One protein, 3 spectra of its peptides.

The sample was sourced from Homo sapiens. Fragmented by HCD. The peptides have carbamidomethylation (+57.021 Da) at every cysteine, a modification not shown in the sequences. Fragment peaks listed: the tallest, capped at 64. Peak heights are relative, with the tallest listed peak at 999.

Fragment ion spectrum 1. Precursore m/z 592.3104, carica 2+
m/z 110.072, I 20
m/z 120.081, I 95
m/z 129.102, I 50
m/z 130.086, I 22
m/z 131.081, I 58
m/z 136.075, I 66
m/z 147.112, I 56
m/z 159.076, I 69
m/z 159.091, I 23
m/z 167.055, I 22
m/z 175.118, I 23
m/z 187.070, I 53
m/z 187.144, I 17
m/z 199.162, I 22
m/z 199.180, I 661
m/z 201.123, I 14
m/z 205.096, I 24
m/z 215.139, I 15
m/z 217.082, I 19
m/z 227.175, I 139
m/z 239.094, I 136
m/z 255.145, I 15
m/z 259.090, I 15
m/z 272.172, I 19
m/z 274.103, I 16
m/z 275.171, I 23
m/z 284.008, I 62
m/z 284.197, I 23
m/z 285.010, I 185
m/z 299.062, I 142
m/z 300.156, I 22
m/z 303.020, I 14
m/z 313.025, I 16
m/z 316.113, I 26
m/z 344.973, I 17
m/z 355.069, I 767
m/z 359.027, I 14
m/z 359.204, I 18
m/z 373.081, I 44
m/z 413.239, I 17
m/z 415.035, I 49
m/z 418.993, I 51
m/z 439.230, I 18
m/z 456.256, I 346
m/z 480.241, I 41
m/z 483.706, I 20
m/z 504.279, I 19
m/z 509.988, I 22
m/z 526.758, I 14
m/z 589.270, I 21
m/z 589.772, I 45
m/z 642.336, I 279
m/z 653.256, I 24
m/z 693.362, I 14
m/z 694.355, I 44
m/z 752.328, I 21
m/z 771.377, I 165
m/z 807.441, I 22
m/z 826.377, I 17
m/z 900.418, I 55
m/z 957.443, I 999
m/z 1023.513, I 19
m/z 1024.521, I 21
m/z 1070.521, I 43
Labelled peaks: 175.118 y1+ +R; 272.172 y2+ +P; 359.204 y3+ +S; 456.256 y4+ +P; 642.336 y5+ +W; 771.377 y6+ +E; 900.418 y7+ +E; 957.443 y8+ +G; 1070.521 y9+ +I; 227.175 b2+ +LI; 284.197 b3+ +G; 413.239 b4+ +E; 255.145 y2-NH3+; 439.230 y4-NH3+; 526.758 y9-H2O++; 199.180 a2+; 159.076 internal GE-CO; 187.070 internal GE; 259.090 internal EE; 300.156 internal IGE; 316.113 internal GEE; 159.091 W immonium
Proposed peptides:
1) LIGEEWPSPR - firm

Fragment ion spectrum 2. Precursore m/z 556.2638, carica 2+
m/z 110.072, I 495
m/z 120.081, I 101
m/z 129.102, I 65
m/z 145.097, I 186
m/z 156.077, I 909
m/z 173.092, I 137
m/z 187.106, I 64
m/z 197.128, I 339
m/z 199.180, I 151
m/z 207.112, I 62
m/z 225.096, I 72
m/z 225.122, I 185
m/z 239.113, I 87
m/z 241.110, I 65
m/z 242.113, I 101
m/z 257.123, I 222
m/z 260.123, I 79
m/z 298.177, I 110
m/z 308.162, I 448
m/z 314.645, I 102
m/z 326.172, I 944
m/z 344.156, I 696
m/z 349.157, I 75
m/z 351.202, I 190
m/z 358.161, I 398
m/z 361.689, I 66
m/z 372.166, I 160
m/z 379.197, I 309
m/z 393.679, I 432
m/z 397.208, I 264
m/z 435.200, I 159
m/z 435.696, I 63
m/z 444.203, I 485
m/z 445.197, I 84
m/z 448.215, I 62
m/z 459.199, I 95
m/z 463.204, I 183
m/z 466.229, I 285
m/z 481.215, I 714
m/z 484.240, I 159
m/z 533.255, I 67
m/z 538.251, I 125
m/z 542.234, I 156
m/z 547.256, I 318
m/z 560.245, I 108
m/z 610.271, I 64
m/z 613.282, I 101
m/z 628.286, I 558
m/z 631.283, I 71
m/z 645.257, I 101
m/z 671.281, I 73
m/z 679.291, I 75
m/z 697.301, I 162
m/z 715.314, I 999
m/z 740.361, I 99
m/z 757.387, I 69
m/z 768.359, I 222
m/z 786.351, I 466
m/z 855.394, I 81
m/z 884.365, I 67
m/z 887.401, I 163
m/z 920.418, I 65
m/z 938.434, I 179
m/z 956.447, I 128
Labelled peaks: 156.077 y1+ +H; 257.123 y2+ +T; 344.156 y3+ +S; 481.215 y4+ +H; 628.286 y5+ +F; 314.645 y5++; 715.314 y6+ +S; 358.161 y6++; 786.351 y7+ +A; 393.679 y7++; 887.401 y8+ +T; 444.203 y8++; 225.122 b2+ +(-17.03)-QL; 326.172 b3+ +T; 397.208 b4+ +A; 484.240 b5+ +S; 768.359 b7+ +FH; 855.394 b8+ +S; 956.447 b9+ +T; 239.113 y2-H2O+; 463.204 y4-H2O+; 610.271 y5-H2O+; 697.301 y6-H2O+; 349.157 y6-H2O++; 435.200 y8-H2O++; 207.112 b2-H2O+; 308.162 b3-H2O+; 379.197 b4-H2O+; 466.229 b5-H2O+; 938.434 b9-H2O+; 197.128 a2+; 298.177 a3+; 547.256 p-H2O++; 145.097 internal TA-CO; 173.092 internal TA; 225.096 internal HS; 242.113 internal TAS-H2O; 260.123 internal TAS; 372.166 internal SFH; 459.199 internal SFHS; 110.072 H immonium; 120.081 F immonium
Proposed peptides:
1) (-17.03)-QLTASFHSTH - firm

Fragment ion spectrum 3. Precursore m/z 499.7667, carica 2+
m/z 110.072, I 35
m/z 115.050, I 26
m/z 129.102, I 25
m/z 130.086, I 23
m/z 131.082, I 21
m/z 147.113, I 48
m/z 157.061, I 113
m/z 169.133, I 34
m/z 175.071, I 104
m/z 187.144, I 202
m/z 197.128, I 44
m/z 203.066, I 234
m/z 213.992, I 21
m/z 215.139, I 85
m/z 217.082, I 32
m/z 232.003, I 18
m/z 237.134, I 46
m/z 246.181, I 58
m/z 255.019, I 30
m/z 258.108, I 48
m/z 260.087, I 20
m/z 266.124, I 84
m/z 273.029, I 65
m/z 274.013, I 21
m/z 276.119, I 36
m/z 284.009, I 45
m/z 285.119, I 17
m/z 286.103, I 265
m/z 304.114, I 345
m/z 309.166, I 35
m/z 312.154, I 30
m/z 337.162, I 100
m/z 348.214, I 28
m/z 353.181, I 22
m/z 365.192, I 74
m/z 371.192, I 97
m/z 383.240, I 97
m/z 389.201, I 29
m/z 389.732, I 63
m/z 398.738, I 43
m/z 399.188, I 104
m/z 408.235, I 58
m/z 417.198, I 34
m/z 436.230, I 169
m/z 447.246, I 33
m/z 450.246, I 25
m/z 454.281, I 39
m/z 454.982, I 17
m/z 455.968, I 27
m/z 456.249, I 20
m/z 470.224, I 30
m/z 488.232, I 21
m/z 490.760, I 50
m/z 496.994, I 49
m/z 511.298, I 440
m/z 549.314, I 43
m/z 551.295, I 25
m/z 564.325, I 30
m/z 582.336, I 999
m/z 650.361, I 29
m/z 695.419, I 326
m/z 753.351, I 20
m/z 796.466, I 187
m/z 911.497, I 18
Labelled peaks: 147.113 y1+ +K; 246.181 y2+ +V; 383.240 y3+ +H; 454.281 y4+ +A; 511.298 y5+ +G; 582.336 y6+ +A; 695.419 y7+ +L; 348.214 y7++; 796.466 y8+ +T; 398.738 y8++; 911.497 y9+ +D; 456.249 y9++; 203.066 b2+ +SD; 304.114 b3+ +T; 417.198 b4+ +L; 488.232 b5+ +A; 753.351 b8+ +GAH; 129.102 y1-H2O+; 130.086 y1-NH3+; 389.732 y8-H2O++; 447.246 y9-H2O++; 286.103 b3-H2O+; 399.188 b4-H2O+; 470.224 b5-H2O+; 175.071 a2+; 276.119 a3+; 389.201 a4+; 490.760 p-H2O++; 187.144 internal TL-CO; 197.128 internal TL-H2O; 215.139 internal TL; 217.082 internal DT; 237.134 internal HV; 266.124 internal GAH; 337.162 internal AGAH; 365.192 internal GAHV; 110.072 H immonium
Proposed peptides:
1) SDTLAGAHVK - firm

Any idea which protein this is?
TBCC domain-containing protein 1 (TBCCD1, Q9NVR7).

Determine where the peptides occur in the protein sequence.
LIGEEWPSPR (138-147), QLTASFHSTH (191-200), SDTLAGAHVK (324-333).

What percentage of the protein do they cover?
Coverage 5% (30/557 residues).